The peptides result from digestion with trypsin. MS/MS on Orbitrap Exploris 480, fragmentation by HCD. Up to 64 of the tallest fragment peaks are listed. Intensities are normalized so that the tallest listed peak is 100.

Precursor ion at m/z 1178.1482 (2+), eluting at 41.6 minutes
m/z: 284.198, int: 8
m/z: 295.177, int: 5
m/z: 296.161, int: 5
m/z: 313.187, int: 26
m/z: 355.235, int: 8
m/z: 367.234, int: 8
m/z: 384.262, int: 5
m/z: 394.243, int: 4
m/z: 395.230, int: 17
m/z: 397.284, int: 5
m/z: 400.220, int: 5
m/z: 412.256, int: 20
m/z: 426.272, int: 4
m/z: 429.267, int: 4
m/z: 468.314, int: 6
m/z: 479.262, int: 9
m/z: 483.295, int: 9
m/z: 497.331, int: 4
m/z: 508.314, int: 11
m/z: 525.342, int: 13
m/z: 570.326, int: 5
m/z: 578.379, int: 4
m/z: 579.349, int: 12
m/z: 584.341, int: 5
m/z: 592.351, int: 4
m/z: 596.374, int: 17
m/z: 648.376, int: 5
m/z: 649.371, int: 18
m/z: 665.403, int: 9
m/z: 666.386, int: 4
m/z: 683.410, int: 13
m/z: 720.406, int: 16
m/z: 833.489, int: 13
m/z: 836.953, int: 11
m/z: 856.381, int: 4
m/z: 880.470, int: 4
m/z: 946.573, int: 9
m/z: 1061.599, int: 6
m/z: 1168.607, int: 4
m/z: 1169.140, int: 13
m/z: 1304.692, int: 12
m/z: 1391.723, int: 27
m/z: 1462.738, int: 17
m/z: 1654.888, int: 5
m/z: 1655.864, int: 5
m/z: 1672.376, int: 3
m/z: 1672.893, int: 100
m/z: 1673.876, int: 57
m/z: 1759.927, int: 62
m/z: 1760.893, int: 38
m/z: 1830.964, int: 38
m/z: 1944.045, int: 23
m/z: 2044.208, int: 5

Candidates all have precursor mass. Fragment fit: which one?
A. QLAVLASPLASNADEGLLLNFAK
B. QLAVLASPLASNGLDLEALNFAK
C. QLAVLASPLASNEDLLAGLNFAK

C - QLAVLASPLASNEDLLAGLNFAK. Matched b and y ions per candidate: 16 for A, 16 for B and 20 for C.

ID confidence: near certain, 99%
Peak assignments: {"y4": 479.262, "y5": 592.351, "y6": 649.371, "y7": 720.406, "y8": 833.489, "y9": 946.573, "y10": 1061.599, "y12": 1304.692, "y13": 1391.723, "y16": 1672.893, "y16^2": 836.953, "y17": 1759.927, "y17^2": 880.470, "y18": 1830.964, "y19": 1944.045, "b3": 313.187, "b4": 412.256, "b5": 525.342, "b6": 596.374, "b7": 683.410, "y16-H2O": 1654.888, "y16-NH3": 1655.864, "b3-H2O": 295.177, "b3-NH3": 296.161, "b4-H2O": 394.243, "b4-NH3": 395.230, "b5-NH3": 508.314, "b6-NH3": 579.349, "b7-H2O": 665.403, "b7-NH3": 666.386, "a4": 384.262, "parent-H2O^2": 1169.140, "int LAV": 284.198, "int AVLA": 355.235, "int LAVL": 397.284}